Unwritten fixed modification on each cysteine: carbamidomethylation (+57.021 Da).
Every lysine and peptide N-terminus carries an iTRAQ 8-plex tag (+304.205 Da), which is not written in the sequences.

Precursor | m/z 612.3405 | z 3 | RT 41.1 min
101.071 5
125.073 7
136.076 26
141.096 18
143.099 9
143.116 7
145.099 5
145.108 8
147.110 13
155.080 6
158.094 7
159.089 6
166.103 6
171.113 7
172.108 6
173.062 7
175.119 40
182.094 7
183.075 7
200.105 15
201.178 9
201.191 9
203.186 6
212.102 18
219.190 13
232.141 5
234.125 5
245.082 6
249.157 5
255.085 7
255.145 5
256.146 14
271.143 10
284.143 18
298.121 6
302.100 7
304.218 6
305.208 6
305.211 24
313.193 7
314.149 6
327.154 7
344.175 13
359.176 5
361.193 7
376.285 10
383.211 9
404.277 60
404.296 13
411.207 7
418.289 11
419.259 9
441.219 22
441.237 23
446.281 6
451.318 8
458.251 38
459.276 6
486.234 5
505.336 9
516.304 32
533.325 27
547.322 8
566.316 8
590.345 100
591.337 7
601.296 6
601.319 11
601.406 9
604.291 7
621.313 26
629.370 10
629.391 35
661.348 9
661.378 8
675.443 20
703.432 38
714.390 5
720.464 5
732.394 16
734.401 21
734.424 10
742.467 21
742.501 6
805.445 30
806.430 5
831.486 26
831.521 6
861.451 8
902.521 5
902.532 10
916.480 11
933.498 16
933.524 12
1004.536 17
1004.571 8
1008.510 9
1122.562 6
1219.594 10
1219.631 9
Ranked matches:
- VEGLQAQALYPWR (near certain)
Modifications: only the fixed ones
Calculated mass: 1834.0044 Da
Bonds covered: 12 of 12
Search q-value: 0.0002
Source protein: Intersectin 1 (ITSN1, A0ABI7YSG7)
Residues: 913-925
Protein's organism: Felis catus
Observed mass: 1834.000 Da
Residues the ladder does not order: none
Fragment matches: 590.345 (b3), 404.277 (b1), 175.119 (y1), 703.432 (b4), 458.251 (y3), 805.445 (y6), 533.325 (b2), 621.313 (y4), 831.486 (b5), 136.076 (immonium Y), 305.211 (cleaved tag), 441.219 (y3-NH3), 734.401 (y5), 1004.536 (y8), 933.498 (y7), 344.175 (y2-NH3), 916.480 (y7-NH3), 376.285 (a1), 505.336 (a2), 143.116 (GL-CO internal), 158.094 (y1-NH3), 171.113 (GL internal), 604.291 (y4-NH3), 361.193 (y2), 159.089 (immonium W), 101.071 (immonium Q), 902.521 (b6)

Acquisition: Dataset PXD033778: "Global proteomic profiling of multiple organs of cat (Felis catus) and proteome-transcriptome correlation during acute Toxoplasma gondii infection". Sample organism: Felis catus. Conditions of this sample: time: 7 days post-infection. Peptides were generated by digestion with trypsin. Acquisition instrument: TripleTOF 5600.